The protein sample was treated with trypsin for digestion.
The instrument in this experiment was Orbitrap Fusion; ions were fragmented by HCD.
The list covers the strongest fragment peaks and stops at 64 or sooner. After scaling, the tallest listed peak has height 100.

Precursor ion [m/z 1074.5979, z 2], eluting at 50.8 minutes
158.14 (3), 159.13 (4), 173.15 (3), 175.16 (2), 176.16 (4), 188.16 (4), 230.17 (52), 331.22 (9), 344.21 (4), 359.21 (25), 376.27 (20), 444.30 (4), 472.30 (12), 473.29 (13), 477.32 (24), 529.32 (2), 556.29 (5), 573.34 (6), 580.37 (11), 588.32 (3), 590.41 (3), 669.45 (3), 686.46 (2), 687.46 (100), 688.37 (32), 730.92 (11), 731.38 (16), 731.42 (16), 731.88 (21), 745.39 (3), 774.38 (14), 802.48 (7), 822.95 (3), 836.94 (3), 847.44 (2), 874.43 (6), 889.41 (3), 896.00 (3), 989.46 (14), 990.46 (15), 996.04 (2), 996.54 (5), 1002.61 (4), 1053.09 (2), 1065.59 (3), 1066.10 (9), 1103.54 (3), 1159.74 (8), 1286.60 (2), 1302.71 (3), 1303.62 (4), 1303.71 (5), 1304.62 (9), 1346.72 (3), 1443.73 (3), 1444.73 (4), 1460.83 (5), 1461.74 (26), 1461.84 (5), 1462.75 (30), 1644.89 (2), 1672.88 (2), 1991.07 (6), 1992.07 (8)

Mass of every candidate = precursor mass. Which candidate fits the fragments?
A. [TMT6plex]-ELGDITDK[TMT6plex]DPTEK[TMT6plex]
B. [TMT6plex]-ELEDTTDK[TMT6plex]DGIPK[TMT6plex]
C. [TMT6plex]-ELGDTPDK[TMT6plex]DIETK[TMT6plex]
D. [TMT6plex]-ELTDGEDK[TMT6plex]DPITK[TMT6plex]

Result: D, [TMT6plex]-ELTDGEDK[TMT6plex]DPITK[TMT6plex]. The counts of b and y ions that match are 4 for A, 3 for B, 6 for C and 19 for D.

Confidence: high, 99%
What each peak is: whole tag (230.17), a1+ (331.22), b1+ (359.21), y1+ (376.27), a2+ (444.30), b2+ (472.30), internal DK[TMT6plex] (473.29), y2+ (477.32), b3+ (573.34), y6++ (580.37), internal DK[TMT6plex]D (588.32), y3+ (590.41), y4-H2O+ (669.45), y4+ (687.46), b4+ (688.37), y9++ (730.92), b9++ (731.38), y9++ isotope (731.42), b9++ isotope (731.88), b5+ (745.39), y5+ (802.48), b6+ (874.43), b7+ (989.46), b7+ isotope (990.46), prec-H2O++ (1065.59), prec-NH3++ (1066.10), y6+ (1159.74), b8+ (1346.72), b9-H2O+ (1443.73), b9-H2O+ isotope (1444.73), y9+ (1460.83), b9+ (1461.74), y9+ isotope (1461.84), b9+ isotope (1462.75)